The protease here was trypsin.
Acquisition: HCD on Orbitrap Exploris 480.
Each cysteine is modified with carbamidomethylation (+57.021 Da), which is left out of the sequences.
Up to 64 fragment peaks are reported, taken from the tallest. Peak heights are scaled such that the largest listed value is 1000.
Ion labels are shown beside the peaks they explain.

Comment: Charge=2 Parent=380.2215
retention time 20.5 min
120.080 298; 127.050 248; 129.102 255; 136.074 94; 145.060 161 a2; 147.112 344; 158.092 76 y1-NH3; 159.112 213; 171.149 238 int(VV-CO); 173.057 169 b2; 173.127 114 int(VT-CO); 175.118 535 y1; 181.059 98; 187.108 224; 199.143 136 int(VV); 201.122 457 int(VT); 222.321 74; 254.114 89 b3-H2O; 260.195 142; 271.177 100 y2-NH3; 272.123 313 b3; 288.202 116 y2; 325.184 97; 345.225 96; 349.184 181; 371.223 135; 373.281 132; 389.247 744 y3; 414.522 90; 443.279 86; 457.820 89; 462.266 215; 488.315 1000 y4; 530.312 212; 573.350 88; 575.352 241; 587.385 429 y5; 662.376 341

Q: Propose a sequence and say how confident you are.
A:
  GDVVTIR	confident

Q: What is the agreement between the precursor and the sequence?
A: m/z (calc) = 380.2216; error = -0.3 ppm.

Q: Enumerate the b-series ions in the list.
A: b2 and b3.

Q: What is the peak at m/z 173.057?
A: What appears at m/z 173.057 is b2, namely the first 2 residues (GD), charge 1+.

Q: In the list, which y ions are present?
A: y1, y2, y3, y4 and y5.